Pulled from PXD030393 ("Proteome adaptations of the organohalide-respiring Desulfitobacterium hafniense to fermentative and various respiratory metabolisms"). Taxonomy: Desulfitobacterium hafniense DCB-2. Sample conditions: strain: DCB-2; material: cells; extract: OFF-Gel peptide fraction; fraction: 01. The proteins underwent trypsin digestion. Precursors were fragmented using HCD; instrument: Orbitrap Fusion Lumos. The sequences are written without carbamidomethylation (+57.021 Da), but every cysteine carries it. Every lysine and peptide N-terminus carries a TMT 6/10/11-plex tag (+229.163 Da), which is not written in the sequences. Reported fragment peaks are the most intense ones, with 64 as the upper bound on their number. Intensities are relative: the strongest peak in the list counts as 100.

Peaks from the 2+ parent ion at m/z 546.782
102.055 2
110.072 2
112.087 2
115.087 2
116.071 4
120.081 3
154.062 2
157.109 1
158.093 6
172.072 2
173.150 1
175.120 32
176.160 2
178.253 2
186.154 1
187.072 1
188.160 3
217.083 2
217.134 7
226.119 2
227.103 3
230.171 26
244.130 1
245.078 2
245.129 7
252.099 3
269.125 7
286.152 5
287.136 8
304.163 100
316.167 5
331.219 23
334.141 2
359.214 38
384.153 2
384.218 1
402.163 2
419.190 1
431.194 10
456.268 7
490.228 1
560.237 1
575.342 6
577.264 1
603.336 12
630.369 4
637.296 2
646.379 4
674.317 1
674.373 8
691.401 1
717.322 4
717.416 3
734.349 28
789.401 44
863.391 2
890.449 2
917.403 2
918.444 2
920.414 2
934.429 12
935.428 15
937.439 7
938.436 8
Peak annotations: 102.06 E immonium; 112.09 R-NH3 immonium; 120.08 F immonium; 157.11 y1-H2O; 158.09 y1-NH3; 175.12 y1; 187.07 AD internal; 217.08 DE-CO internal; 217.13 PF-CO internal; 230.17 whole tag; 245.08 DE internal; 245.13 PF internal; 286.15 y2-H2O; 287.14 y2-NH3; 304.16 y2; 316.17 PFA internal; 331.22 a1; 334.14 FAD internal; 359.21 b1; 402.16 y3-NH3; 419.19 y3; 431.19 PFAD internal; 456.27 b2; 490.23 y4; 560.24 PFADE internal; 575.34 a3; 603.34 b3; 637.30 y5; 646.38 a4; 674.37 b4; 717.32 y6-NH3; 734.35 y6; 789.40 b5; 890.45 a6; 918.44 b6
Best hit: EPFADER
Posterior probability: 99%
Other contenders: none found
Modified residues: only the fixed ones
Molecular formula: C45[13C]4H74N11[15N]O16
Bonds covered: 6 of 6
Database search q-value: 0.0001